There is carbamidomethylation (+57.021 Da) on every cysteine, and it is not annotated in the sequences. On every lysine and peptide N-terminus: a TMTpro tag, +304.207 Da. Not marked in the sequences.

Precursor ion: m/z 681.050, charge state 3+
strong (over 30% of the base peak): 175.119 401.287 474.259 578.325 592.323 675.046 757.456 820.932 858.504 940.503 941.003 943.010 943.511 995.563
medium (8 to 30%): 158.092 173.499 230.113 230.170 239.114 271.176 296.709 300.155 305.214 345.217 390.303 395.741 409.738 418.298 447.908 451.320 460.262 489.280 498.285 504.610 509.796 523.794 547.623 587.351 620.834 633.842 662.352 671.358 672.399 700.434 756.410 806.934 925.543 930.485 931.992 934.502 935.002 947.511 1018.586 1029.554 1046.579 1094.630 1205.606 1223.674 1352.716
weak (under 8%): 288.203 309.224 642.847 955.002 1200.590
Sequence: LRDEEVHTGLGELLR, very strong
Molecular formula: C82[13C]7H150N24[15N]2O28
Theoretical neutral mass: 2040.1288 Da
Intensity explained: 62%
Bonds covered: 13 of 14
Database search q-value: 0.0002
Taxon: Rattus norvegicus
Peak labels: y1-NH3 (158.09), y1 (175.12), HT internal (239.11), y2-NH3 (271.18), y2 (288.20), LGE internal (300.16), tag ion (305.21), b3 2+ (345.22), a1 (390.30), y3 (401.29), b4 2+ (409.74), b1 (418.30), b5 2+ (474.26), y9-H2O 2+ (489.28), y9 2+ (498.29), b6 2+ (523.79), y5 (587.35), b7 2+ (592.32), b8-H2O 2+ (633.84), b8 2+ (642.85), b9-H2O 2+ (662.35), b9 2+ (671.36), b3-NH3 (672.40), p-H2O 3+ (675.05), y6 (700.43), b11 2+ (756.41), y7 (757.46), b12 2+ (820.93), y8 (858.50), b5-NH3 (930.49), b5 (947.51), y9 (995.56), a6 (1018.59), b6-NH3 (1029.55), b6 (1046.58), y10 (1094.63), y11 (1223.67), y12 (1352.72)

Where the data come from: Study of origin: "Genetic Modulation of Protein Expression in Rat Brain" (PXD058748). Sample from Rattus norvegicus. Experimental condition: material: whole brain. Peptides were generated by digestion with trypsin. Acquired on Orbitrap Fusion with HCD.